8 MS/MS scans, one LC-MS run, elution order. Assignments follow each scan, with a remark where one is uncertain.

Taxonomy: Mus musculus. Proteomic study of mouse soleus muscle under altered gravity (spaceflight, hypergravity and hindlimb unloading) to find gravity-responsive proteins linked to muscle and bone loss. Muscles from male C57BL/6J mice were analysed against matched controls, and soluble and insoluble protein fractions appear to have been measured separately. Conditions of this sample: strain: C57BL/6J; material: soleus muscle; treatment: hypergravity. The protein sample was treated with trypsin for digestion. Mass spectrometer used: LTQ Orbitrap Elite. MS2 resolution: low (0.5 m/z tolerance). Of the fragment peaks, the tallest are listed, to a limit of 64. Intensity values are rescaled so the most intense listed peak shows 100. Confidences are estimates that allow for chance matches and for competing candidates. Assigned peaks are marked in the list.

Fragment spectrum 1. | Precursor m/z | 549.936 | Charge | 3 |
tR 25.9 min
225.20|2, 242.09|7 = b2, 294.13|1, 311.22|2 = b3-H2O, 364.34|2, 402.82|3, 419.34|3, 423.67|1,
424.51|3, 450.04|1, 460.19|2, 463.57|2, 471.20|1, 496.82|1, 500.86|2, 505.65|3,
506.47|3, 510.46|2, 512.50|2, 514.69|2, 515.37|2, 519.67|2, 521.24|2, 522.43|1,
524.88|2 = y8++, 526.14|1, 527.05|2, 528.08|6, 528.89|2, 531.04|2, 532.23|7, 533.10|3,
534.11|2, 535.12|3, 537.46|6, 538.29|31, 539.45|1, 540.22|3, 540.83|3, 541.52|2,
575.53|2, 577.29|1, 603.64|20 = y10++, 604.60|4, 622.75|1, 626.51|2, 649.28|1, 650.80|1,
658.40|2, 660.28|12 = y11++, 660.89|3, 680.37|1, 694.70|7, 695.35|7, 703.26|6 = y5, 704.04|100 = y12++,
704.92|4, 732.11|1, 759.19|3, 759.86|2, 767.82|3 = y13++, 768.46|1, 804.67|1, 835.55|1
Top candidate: LQSIGTEN[+0.9840]TEENRR
Match confidence: fairly confident
Matched intensity: 48%

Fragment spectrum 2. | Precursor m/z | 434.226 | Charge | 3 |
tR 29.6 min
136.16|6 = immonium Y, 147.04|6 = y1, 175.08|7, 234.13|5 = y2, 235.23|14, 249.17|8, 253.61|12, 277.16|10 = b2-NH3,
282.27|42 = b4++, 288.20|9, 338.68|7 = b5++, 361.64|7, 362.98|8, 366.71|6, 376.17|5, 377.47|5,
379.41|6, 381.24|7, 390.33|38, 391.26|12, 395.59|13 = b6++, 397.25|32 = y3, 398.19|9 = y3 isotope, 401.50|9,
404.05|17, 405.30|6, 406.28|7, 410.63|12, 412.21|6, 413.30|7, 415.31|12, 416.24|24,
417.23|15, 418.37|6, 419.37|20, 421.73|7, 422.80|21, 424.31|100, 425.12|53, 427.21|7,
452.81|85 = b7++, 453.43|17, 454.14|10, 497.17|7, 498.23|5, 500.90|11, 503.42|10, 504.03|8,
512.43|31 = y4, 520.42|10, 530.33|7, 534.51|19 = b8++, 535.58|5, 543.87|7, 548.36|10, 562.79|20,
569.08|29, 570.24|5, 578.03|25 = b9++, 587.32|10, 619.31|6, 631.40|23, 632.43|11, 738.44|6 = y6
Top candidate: HRPD[+57.0215]LIDYSK
Match confidence: doubtful
Not ruled out: [+57.0215]-HRPDLIDYSK - doubtful; H[+57.0215]RPDLIDYSK - doubtful; HRPDLID[+57.0215]YSK - doubtful
Too few site-determining ions to place the modification firmly.

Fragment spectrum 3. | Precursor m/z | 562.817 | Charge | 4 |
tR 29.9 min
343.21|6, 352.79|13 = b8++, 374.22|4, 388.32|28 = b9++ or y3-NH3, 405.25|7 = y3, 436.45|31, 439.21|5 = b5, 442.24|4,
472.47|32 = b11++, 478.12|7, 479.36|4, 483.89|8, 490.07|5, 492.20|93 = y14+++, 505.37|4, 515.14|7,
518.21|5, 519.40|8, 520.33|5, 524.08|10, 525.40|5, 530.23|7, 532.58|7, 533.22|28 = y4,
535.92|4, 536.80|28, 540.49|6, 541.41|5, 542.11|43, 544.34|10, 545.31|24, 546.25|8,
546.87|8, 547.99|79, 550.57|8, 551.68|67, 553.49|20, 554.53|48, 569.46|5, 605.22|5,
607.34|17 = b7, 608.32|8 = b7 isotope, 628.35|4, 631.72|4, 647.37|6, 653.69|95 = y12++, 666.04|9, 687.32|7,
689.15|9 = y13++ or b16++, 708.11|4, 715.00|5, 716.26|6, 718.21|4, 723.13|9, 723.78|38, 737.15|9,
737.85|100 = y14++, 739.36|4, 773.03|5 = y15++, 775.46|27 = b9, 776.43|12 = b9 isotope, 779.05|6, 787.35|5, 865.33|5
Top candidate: KPAAAPAPAPAPAPAPAK[+43.0058]PKEEK
Match confidence: leaning
Not ruled out: KPAAAPAPAPAPAPAPAKPK[+43.0058]EEK - doubtful
Too few site-determining ions to place the modification firmly.

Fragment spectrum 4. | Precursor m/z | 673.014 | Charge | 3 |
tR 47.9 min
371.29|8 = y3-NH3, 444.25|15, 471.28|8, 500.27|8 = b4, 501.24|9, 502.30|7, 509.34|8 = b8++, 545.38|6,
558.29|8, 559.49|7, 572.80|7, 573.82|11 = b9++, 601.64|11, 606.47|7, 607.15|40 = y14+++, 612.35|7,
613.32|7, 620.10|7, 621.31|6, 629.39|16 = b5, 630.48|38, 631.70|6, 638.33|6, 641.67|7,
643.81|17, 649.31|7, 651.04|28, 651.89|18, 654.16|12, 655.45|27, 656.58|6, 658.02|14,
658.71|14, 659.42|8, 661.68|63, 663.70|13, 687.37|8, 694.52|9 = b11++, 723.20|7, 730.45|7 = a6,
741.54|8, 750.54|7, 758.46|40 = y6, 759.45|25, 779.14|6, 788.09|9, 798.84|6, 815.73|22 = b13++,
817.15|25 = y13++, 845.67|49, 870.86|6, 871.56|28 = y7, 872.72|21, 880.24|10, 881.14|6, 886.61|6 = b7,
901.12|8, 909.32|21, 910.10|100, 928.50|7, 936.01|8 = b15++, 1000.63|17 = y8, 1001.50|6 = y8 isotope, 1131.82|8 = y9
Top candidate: AQK[+57.0215]DEEKMEIQEIQLK
Match confidence: doubtful
Not ruled out: AQKD[+57.0215]EEKMEIQEIQLK - doubtful; AQKDEEK[+57.0215]MEIQEIQLK - doubtful; [+57.0215]-AQKDEEKMEIQEIQLK - doubtful
Too few site-determining ions to place the modification firmly.

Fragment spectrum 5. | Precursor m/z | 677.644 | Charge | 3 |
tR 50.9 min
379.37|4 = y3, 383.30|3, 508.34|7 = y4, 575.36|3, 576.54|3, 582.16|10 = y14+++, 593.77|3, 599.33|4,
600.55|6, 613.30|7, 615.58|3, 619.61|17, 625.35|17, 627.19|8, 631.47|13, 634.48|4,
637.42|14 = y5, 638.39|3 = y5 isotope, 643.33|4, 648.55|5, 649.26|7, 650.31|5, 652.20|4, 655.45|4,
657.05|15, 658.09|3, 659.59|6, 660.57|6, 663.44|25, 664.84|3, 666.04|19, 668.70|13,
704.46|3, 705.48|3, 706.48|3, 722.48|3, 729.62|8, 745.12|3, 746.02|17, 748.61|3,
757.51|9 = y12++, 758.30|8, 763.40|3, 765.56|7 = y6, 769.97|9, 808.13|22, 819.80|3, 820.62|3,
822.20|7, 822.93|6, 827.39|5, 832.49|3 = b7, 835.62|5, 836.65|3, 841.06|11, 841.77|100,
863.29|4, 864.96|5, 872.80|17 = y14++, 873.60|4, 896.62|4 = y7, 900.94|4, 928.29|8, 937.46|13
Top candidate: SAETEK[+57.0215]EMATMKEEFGR
Match confidence: tentative
Not ruled out: SAETE[+57.0215]KEMATMKEEFGR - doubtful; SAETEKE[+57.0215]MATMKEEFGR - doubtful
Too few site-determining ions to place the modification firmly.

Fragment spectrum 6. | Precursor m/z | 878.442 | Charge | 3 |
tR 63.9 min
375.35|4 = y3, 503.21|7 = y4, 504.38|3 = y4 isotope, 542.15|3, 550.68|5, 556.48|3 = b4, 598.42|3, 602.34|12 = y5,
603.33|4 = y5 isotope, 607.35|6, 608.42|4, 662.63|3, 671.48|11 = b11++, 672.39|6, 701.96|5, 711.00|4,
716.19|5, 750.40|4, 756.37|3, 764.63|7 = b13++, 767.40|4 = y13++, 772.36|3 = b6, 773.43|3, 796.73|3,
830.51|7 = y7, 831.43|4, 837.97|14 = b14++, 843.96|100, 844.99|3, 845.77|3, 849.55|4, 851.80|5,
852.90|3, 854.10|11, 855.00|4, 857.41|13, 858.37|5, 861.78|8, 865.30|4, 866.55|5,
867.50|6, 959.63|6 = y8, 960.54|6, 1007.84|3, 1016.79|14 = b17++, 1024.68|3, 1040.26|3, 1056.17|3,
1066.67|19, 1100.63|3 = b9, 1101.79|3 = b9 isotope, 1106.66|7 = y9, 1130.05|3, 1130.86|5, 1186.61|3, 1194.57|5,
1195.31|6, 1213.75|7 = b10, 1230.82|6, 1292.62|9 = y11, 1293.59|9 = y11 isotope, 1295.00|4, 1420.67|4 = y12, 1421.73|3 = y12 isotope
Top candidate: [+57.0215]-KKLETDISQIQGEM[+15.9949]EDIVQEAR
Match confidence: doubtful
Not ruled out: KK[+57.0215]LETDISQIQGEM[+15.9949]EDIVQEAR - doubtful; K[+57.0215]KLETDISQIQGEM[+15.9949]EDIVQEAR - doubtful; KKLE[+57.0215]TDISQIQGEM[+15.9949]EDIVQEAR - doubtful
Too few site-determining ions to place the modification firmly.

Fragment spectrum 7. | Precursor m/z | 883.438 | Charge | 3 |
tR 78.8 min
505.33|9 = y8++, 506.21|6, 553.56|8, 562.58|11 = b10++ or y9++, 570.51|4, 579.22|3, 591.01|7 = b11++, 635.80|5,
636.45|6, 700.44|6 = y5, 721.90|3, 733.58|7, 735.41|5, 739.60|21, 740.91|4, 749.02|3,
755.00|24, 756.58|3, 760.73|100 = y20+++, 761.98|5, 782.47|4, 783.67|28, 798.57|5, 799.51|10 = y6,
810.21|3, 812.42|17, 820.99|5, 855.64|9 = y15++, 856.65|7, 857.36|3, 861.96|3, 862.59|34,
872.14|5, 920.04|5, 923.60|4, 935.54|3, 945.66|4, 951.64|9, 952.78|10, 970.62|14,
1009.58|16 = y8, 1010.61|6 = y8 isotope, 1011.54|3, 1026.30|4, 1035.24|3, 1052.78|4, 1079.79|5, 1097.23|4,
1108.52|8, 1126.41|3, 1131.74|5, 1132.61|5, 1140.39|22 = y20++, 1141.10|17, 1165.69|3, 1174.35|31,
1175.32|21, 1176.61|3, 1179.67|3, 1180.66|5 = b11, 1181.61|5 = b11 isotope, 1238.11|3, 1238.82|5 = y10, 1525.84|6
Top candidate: C[+39.9949]IIPNETKSPGVMDNPLVM[+15.9949]HQLR
Match confidence: leaning

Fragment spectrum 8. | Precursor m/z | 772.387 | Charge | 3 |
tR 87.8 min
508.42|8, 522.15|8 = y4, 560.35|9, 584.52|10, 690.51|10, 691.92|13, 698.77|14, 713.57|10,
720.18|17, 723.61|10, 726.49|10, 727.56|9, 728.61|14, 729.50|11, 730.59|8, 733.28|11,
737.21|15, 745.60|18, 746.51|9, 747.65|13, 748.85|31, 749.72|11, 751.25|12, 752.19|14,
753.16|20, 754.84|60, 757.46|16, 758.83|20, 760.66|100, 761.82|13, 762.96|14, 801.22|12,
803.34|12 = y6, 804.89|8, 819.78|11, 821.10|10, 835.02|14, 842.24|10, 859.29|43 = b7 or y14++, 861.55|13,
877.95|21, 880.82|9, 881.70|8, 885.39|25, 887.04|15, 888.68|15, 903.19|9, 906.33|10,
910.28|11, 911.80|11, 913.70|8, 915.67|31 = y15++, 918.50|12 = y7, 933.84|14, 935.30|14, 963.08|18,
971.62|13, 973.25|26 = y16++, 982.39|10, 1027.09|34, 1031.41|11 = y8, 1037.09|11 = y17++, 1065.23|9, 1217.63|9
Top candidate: QNKDLMELQALIDSH[+57.0215]FEAR
Match confidence: doubtful
Not ruled out: QNKDLMELQALID[+57.0215]SHFEAR - doubtful
Too few site-determining ions to place the modification firmly.